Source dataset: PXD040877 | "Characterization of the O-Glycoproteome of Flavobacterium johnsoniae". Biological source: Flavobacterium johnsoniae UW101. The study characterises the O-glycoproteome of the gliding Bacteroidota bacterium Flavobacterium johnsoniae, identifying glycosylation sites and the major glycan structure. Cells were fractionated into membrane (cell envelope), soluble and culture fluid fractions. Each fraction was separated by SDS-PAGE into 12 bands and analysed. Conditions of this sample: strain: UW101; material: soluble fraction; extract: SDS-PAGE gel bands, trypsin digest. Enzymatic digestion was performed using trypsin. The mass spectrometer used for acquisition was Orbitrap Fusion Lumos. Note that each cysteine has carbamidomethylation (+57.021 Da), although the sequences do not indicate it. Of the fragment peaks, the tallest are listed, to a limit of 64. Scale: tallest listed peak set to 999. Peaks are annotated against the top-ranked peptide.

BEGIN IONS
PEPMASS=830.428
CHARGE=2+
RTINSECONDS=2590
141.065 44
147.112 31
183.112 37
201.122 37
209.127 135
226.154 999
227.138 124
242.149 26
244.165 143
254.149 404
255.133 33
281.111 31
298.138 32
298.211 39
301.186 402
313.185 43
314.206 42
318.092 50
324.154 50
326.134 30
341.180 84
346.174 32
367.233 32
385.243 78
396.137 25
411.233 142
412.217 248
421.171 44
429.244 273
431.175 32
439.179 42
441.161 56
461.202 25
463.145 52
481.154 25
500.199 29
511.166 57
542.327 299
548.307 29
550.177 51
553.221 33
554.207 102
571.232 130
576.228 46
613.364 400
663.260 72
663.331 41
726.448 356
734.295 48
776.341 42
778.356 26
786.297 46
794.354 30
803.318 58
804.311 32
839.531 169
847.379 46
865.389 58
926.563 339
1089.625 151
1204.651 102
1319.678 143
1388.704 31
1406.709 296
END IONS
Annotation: 147.112 = y1 +K, 244.165 = y2 +P, 301.186 = y3 +G, 429.244 = y4 +Q, 542.327 = y5 +I, 613.364 = y6 +A, 726.448 = y7 +L, 839.531 = y8 +L, 926.563 = y9 +S, 1089.625 = y10 +Y, 1204.651 = y11 +D, 1319.678 = y12 +D, 1406.709 = y13 +S, 141.065 = b1 +(+26)-N, 254.149 = b2 +L, 341.180 = b3 +S, 571.232 = b5 +DD, 734.295 = b6 +Y, 227.138 = y2-NH3, 411.233 = y4-H2O, 412.217 = y4-NH3, 1388.704 = y13-H2O, 324.154 = b3-NH3, 439.179 = b4-NH3, 553.221 = b5-H2O, 554.207 = b5-NH3, 803.318 = b7-H2O, 226.154 = a2, 313.185 = a3, 183.112 = int(LS-H2O), 201.122 = int(LS), 242.149 = int(IQ), 298.211 = int(LLA), 314.206 = int(SLL), 318.092 = int(SDD), 385.243 = int(SLLA), 431.175 = int(LSDD), 481.154 = int(SDDY)
Best hit: (+26)-NLSDDYSLLAIQGPK
Certainty: 85%
Modified residues: an acetaldehyde adduct on the N-terminus
Theoretical neutral mass: 1658.8516 Da
Bonds covered: 14 of 14
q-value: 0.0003
Source protein: Aminomethyltransferase (gcvT, A5FGS9)
Position in protein: 135-149
Organism: Flavobacterium johnsoniae